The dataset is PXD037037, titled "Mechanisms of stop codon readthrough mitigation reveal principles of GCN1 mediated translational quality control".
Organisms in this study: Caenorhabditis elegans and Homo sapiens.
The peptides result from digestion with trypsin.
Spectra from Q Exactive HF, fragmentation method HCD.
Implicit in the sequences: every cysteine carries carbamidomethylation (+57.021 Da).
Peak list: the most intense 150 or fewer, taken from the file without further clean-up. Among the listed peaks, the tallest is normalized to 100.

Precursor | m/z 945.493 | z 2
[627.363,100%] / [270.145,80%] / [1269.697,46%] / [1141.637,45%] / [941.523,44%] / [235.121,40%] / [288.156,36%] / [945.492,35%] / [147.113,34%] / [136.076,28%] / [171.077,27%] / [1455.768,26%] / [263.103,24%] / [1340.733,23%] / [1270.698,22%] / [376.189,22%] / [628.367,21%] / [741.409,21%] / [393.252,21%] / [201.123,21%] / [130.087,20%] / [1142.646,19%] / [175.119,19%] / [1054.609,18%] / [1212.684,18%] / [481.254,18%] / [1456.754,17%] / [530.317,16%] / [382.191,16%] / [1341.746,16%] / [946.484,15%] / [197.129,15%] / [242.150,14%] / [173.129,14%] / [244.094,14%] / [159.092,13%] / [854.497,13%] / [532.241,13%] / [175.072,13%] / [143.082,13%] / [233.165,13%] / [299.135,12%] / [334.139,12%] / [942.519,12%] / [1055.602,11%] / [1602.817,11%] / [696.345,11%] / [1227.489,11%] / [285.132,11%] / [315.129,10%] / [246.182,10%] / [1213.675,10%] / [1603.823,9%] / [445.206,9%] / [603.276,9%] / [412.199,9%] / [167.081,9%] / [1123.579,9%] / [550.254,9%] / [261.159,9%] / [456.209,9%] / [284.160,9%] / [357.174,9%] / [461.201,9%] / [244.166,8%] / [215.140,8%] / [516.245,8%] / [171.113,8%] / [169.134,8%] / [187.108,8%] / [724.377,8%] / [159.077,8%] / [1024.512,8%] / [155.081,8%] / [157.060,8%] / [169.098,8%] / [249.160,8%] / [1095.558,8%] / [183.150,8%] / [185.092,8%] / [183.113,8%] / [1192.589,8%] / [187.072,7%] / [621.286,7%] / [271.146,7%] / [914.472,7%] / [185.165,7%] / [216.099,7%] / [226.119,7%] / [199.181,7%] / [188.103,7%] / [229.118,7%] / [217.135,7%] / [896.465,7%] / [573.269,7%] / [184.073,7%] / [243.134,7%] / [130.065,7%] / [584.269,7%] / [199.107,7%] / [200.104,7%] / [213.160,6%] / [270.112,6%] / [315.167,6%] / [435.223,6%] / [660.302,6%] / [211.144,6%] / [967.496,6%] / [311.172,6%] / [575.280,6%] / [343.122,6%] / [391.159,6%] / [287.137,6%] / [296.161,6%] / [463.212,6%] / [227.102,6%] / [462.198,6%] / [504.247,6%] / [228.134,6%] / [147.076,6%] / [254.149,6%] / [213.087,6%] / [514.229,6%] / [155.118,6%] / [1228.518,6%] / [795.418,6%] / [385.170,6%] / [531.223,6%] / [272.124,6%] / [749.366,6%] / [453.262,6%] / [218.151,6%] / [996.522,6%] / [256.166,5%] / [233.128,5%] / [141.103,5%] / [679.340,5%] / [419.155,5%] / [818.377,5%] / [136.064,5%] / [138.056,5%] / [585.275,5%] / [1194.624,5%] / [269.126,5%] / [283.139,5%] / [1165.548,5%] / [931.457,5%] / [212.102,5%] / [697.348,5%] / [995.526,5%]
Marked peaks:
147.113	y1
246.182	y2
393.252	y3
530.317	y4
627.363	y5
741.409	y6
854.497	y7
941.523	y8
1054.609	y9
1141.637	y10
1212.684	y11
1269.697	y12
1340.733	y13
1455.768	y14
1602.817	y15
175.072	b2
288.156	b3
435.223	b4
550.254	b5
621.286	b6
749.366	b15++
130.087	y1-NH3
724.377	y6-NH3
157.060	b2-H2O
270.145	b3-H2O
532.241	b5-H2O
603.276	b6-H2O
660.302	b7-H2O
818.377	b9-H2O
931.457	b10-H2O
147.076	a2
945.492	parent++
159.077	int(AS)
173.129	int(SI-CO)
183.113	int(SI-H2O)
187.072	int(DA)
200.104	int(AGA)
201.123	int(SI)
212.102	int(NP)
216.099	int(GAS)
228.134	int(LN)
233.165	int(IF-CO)
235.121	int(PH)
244.094	int(DAG)
261.159	int(IF)
263.103	int(FD)
287.137	int(AGAS)
315.129	int(DAGA)
315.167	int(SLN)
334.139	int(FDA)
376.189	int(IFD)
382.191	int(PHF)
391.159	int(FDAG)
481.254	int(PHFV)
271.146	b3-H2O iso1
628.367	y5 iso1
942.519	y8 iso1
1142.646	y10 iso1
1270.698	y12 iso1
1341.746	y13 iso1
1603.823	y15 iso1
Putative peptide: SSIFDAGASISLNPHFVK [firm]
Share of listed intensity explained: 60%; Cleavages seen: 16 of 17; Neutral mass: 1888.971 Da